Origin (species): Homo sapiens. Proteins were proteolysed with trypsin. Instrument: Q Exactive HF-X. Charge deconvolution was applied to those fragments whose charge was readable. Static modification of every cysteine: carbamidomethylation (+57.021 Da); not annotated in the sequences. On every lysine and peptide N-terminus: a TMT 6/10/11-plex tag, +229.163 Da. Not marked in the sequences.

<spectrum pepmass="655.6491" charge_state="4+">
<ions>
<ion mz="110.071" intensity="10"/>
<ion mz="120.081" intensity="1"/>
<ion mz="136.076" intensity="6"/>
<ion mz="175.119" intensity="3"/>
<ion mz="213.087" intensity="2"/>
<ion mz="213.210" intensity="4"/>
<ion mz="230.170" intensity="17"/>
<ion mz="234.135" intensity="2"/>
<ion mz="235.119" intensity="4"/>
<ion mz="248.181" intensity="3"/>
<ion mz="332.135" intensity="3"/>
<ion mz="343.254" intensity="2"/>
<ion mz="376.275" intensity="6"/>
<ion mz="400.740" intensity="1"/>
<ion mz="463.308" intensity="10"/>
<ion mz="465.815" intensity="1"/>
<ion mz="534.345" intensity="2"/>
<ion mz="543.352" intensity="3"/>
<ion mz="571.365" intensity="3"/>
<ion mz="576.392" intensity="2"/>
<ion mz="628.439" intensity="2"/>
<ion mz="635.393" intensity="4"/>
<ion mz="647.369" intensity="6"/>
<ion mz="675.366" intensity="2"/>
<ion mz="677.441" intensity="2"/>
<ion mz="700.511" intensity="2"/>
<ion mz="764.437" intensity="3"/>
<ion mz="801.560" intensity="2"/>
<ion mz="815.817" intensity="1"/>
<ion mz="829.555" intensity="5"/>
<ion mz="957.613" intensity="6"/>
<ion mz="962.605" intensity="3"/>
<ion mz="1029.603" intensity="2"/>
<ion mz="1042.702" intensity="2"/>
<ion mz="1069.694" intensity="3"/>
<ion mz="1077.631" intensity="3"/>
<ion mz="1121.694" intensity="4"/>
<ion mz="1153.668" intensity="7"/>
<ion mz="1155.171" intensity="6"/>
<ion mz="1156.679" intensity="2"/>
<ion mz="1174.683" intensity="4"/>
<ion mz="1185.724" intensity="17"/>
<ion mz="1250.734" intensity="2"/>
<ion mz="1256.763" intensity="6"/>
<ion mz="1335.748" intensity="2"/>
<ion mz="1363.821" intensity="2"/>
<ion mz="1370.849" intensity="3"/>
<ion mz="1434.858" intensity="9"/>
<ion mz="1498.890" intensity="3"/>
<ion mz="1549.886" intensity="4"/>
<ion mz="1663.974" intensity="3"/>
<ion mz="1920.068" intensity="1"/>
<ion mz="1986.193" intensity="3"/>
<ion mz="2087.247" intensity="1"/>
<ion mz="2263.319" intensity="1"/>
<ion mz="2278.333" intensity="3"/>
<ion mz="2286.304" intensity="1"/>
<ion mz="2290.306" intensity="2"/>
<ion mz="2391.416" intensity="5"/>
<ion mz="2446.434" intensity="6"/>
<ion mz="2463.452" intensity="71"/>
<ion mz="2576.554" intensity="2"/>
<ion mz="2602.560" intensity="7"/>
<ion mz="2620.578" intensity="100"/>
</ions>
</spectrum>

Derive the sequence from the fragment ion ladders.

The precursor sits at m/z 655.6491 with charge 4+, so the neutral mass is 2618.567 Da.

With water plus a proton (19.018) as the starting point, the y ladder from the C-terminus reads:
y1 376.275: +357.257 = K(+229.16)
y2 463.308: +87.033 = S
y3 534.345: +71.037 = A
y4 635.393: +101.048 = T
y5 764.437: +129.044 = E
y6 1121.694: +357.257 = K(+229.16)
y7 1250.734: +129.040 = E
y8 1363.821: +113.087 = L/I
y9 1434.858: +71.037 = A
y10 1549.886: +115.028 = D
y? 1920.068: +370.182 = a stretch of undetermined residues
Final y -> MH+: 699.51 = a gap that could be K(+229.16) + L/I, after taking off the terminal +229.16

b series (read from the N-terminus; start 1.007, a proton):
b1 343.254: +342.247 = L/I with the terminal +229.16
b2 700.511: +357.257 = K(+229.16)
b3 829.555: +129.044 = E
b4 957.613: +128.058 = Q
b6 1185.724: +228.111 = a gap that could be D + L/I, or E + V, or M + P
b7 1256.763: +71.039 = A
b9 1498.890: +242.127 = a gap that could be E + L/I

Across the two ladders, b 957.613 to the complement of y 1549.886: 113.08 = L/I

The peptide LKEQLDALEKETASK is the match, with a theoretical mass of 2618.567 Da. The steps do not tell L from I, so the letters chosen there are not shown by the ladders.

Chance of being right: 99%
Identified fragments:
- intact tag, 230.17
- b1, 343.25
- y1, 376.28
- y2, 463.31
- y3, 534.35
- y4, 635.39
- b2, 700.51
- y5, 764.44
- a3, 801.56
- b3, 829.56
- b4, 957.61
- y6, 1121.69
- b6, 1185.72
- y7, 1250.73
- b7, 1256.76
- y8, 1363.82
- y9, 1434.86
- b9, 1498.89
- y10, 1549.89
- y13, 1920.07